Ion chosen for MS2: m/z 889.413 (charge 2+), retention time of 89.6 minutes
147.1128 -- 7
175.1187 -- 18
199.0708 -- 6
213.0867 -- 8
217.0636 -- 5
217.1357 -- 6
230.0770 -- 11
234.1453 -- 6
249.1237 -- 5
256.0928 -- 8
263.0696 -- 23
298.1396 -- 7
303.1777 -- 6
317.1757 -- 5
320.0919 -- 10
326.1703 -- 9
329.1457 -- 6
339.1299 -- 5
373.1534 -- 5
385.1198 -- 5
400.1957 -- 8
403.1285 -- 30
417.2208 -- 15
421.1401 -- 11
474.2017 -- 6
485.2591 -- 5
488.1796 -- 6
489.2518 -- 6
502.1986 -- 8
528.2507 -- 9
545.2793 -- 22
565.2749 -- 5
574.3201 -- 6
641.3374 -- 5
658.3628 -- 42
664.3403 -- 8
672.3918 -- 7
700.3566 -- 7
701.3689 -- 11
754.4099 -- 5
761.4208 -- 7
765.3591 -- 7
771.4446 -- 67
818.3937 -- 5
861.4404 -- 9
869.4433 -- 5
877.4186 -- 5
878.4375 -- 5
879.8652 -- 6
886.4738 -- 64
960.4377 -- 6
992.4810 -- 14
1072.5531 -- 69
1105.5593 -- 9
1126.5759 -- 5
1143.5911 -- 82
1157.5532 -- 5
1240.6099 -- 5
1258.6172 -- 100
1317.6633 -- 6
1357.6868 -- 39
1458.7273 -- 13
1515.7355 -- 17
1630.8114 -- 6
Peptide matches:
1. M[Oxidation]DGTVDAWDILQNQR: almost certain, 99%
Calculated monoisotopic mass: 1776.8101 Da
Backbone bonds with an ion: 13 of 14
Order not fixed by the main ion series: M1-D2
Matched peaks: y1 at 175.12 | b2-CH4SO at 199.07 | b3-CH4SO at 256.09 | b2 at 263.07 | y2 at 303.18 | b3 at 320.09 | int DAW at 373.15 | y3-NH3 at 400.20 | b4-H2O at 403.13 | y3 at 417.22 | b4 at 421.14 | int DAWD at 488.18 | b5-H2O at 502.20 | y4-NH3 at 528.25 | y4 at 545.28 | y5-NH3 at 641.34 | y5 at 658.36 | y6 at 771.44 | y7-NH3 at 869.44 | y7 at 886.47 | y8 at 1072.55 | y9 at 1143.59 | y10-H2O at 1240.61 | y10 at 1258.62 | y11 at 1357.69 | y12 at 1458.73

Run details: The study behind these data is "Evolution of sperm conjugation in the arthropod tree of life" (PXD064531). The peptides result from digestion with trypsin. The instrument used was Orbitrap Fusion Lumos.